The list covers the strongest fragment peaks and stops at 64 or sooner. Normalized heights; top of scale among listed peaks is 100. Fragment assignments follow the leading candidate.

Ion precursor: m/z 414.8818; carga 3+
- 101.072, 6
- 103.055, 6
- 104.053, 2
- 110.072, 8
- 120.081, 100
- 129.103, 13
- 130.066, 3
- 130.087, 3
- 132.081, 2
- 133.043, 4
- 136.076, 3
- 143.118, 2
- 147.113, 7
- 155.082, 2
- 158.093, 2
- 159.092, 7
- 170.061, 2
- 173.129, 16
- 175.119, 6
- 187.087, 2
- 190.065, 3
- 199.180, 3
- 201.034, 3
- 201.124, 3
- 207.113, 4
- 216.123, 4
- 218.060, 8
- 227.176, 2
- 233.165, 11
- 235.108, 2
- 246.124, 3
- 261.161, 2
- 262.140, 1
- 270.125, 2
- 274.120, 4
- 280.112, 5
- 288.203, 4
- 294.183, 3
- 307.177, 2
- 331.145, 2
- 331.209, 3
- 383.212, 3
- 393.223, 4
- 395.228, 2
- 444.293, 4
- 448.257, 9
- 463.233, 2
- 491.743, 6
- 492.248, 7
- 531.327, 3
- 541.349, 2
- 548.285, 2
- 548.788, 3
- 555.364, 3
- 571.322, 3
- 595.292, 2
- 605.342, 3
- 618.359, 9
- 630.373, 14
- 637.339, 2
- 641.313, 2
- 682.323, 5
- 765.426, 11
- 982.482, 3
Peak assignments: 147.113 (y1), 531.327 (y4), 618.359 (y5), 765.426 (y6), 463.233 (y7^2+), 982.482 (y8), 491.743 (y8^2+), 548.285 (y9^2+), 261.161 (b2), 129.103 (y1-H2O), 130.087 (y1-NH3), 233.165 (a2), 190.065 (int. GC[+57.0215]-CO), 207.113 (int. FS-CO), 218.060 (int. GC[+57.0215]), 235.108 (int. FS), 331.145 (int. LGC[+57.0215]), 120.081 (immonium F), 133.043 (immonium C(cam)), 492.248 (y8^2+ M+1)
Proposed sequence: FLGC[+57.0215]FSDLRK (confidence 0.99)
PTMs: carbamidomethylation on C4; Elemental formula: C56H87N15O15S; Theoretical neutral mass: 1241.6227 Da; Bonds covered: 7 of 9; Protein match: WD repeat and FYVE domain-containing protein 3 (WDFY3, Q8IZQ1); Precursor neutral mass: 1241.624 Da; Residues whose order the peaks leave open: D7-R9

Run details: Biological source: Homo sapiens. Experimental condition: material: cells; extract: HLA class I bound peptides (immunoprecipitation); fraction: SCX fraction 3. Note that fragmentation was by HCD.